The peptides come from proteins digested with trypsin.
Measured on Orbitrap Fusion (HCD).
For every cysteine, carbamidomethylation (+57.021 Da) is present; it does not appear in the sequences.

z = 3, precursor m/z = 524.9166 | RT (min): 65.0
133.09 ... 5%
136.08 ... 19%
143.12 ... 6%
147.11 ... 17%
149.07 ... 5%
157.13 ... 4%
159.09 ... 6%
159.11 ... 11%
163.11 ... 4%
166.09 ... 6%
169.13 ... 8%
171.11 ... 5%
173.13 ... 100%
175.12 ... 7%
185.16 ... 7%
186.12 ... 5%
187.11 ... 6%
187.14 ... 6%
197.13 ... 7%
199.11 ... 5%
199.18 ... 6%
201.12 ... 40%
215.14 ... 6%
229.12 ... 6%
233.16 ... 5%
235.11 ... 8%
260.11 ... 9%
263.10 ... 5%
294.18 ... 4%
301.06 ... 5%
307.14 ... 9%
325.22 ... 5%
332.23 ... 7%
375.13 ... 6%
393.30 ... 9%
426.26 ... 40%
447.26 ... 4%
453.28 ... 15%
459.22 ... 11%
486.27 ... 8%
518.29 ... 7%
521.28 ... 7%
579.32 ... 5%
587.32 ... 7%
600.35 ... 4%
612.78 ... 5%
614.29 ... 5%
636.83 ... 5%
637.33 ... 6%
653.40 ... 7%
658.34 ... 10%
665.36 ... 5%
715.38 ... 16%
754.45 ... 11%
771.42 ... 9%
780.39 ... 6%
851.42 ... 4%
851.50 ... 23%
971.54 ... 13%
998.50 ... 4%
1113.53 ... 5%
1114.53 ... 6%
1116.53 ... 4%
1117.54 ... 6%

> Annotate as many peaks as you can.
173.13  a2
201.12  b2
147.11  y1
332.23  y3
518.29  y5
375.13  internal MQD
1114.53  y10 isotope
780.39  y7
1113.53  y10
612.78  y11-NH3²⁺
665.36  y6
447.26  y4
998.50  y9
851.42  y8

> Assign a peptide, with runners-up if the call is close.
1. SLMQDFADFADGKK, firm, 99%

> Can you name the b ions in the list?
b2.

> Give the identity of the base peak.
Peak m/z 173.13 -> a2: the first 2 residues (SL), charge 1+, minus CO.

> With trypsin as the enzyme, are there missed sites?
Missed after K13; count 1.